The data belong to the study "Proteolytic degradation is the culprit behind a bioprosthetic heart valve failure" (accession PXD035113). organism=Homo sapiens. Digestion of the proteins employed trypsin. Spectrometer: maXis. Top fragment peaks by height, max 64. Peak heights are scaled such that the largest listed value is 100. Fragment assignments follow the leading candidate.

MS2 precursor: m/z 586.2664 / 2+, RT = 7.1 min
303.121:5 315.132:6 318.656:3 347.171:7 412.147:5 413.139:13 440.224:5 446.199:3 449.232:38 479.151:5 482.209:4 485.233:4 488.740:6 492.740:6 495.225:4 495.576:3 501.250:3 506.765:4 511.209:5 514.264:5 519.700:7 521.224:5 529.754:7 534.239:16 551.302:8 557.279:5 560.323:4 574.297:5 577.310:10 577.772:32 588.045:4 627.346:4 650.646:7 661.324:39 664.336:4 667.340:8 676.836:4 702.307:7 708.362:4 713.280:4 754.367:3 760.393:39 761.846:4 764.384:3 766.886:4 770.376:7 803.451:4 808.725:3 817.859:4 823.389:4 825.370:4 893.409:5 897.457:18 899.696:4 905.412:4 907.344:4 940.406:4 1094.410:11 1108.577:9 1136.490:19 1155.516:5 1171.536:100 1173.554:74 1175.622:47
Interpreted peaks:
347.171: y3
574.297: y5
661.324: y6
760.393: y7
897.457: y8
449.232: y8^2
412.147: b3
511.209: b4
825.370: b7
940.406: b8
440.224: y8-18^2
1171.536: prec
Best match: NC[Carbamidomethyl]HVSNLN[Deamidated]GR
ID confidence: highly likely, 95%
Monoisotopic mass: 1170.5200 Da
Precursor error: -1.5 ppm
Explained intensity: 38%
Cleavages seen: 6 of 9
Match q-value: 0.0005
Observed mass: 1170.518 Da
Order not shown by the fragments: N1-C2, N6-L7, G9-R10